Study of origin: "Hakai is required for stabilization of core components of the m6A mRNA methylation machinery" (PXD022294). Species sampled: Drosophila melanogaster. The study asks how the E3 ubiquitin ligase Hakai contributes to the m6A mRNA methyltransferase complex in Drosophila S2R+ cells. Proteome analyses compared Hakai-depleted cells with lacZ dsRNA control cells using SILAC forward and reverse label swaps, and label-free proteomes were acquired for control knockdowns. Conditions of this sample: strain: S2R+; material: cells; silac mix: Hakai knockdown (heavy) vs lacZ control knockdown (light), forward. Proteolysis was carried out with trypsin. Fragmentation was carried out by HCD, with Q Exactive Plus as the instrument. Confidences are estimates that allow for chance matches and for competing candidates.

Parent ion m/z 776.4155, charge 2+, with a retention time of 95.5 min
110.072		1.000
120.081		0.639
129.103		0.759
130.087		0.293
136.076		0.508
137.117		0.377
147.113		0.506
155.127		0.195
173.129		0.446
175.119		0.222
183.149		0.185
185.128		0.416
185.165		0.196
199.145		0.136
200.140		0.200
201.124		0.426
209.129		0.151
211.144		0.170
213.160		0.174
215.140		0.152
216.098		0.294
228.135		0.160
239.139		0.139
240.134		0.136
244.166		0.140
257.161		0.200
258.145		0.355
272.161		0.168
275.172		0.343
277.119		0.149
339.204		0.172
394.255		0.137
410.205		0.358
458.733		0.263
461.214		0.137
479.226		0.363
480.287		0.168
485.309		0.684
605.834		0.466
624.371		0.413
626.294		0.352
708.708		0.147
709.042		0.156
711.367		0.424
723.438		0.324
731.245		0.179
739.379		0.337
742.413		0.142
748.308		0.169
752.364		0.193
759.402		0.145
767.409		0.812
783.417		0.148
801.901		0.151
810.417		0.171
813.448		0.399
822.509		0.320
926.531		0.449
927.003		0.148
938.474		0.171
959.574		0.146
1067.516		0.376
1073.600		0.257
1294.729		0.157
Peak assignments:
| m/z | ion |
|---|---|
| 147.113 | y1 |
| 275.172 | y2 |
| 485.309 | y4 |
| 742.413 | y6 |
| 813.448 | y7 |
| 926.531 | y8 |
| 1073.600 | y9 |
| 605.834 | y10(2+) |
| 479.226 | b4 |
| 626.294 | b5 |
| 739.379 | b6 |
| 810.417 | b7 |
| 938.474 | b8 |
| 1067.516 | b9 |
| 129.103 | y1-H2O |
| 130.087 | y1-NH3 |
| 257.161 | y2-H2O |
| 258.145 | y2-NH3 |
| 209.129 | b2-H2O |
| 461.214 | b4-H2O |
| 199.145 | a2 |
| 767.409 | parent-H2O(2+) |
| 183.149 | int PI-CO |
| 185.128 | int LA |
| 211.144 | int PI |
| 339.204 | int PIQ |
| 110.072 | Imm-H |
| 120.081 | Imm-F |
Peptide: [Acetyl]-ALDHFLAQEPIQK
Certainty: 0.50
Neutral mass: 1550.816 Da